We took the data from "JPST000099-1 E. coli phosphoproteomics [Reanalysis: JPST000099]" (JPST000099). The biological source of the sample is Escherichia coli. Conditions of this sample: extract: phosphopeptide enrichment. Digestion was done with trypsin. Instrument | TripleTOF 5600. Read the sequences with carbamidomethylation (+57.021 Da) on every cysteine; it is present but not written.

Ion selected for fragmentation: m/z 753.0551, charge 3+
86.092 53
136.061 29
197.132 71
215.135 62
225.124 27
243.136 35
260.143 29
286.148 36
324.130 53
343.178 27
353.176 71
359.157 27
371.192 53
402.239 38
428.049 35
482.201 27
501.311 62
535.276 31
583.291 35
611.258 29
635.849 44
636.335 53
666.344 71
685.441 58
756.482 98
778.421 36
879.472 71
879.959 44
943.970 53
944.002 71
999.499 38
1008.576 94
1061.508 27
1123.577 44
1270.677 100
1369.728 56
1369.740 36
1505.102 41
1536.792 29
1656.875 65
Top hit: EIQETTWVFDDHAAIVVQR (high)
Modifications: none
Monoisotopic mass: 2256.1175 Da
Mass error: +11.5 ppm
Share of listed intensity explained: 60%
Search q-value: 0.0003
Species: Escherichia coli
Ions assigned:
y11 1270.677
y7 756.482
y9 1008.576
b3-H2O 353.176
y15 2+ 879.472
y14 1656.875
a2 215.135
y4 501.311
y6 685.441
y12 1369.728
int(DHA) 324.130
b3 371.192
y16 2+ 943.970
y10 1123.577
y3 402.239
y17-NH3 2+ 999.499
y2-NH3 286.148
y13 2+ 778.421
b2 243.136
b2-H2O 225.124
int(QET) 359.157